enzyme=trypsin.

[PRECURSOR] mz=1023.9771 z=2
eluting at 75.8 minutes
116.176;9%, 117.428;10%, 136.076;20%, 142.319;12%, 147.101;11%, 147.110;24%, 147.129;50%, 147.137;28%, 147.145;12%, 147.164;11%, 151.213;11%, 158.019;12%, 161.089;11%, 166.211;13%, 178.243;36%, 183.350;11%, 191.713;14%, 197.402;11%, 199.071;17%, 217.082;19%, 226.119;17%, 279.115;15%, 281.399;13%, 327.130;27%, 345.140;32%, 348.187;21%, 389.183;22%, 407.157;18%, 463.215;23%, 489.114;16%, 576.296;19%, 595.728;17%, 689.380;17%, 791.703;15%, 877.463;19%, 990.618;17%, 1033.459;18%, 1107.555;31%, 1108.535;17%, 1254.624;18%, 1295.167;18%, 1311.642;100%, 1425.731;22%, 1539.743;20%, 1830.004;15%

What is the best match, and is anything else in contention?
DTQYDIGFTESTLLDGSGK
Confidence in the match: high, 99%

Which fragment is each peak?
136.076 = Imm-Y | 199.071 = b2-H2O | 217.082 = b2 | 327.130 = b3-H2O | 345.140 = b3 | 348.187 = y4 | 407.157 = internal QYD | 463.215 = y5 | 576.296 = y6 | 689.380 = y7 | 877.463 = y9 | 1107.555 = y11 | 1254.624 = y12 | 1311.642 = y13 | 1539.743 = y15

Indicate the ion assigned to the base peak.
m/z 1311.642, ion y13, the last 13 residues (GFTESTLLDGSGK), charge 1+.

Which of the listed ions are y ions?
y4, y5, y6, y7, y9, y11, y12, y13 and y15.

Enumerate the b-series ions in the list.
b2 and b3.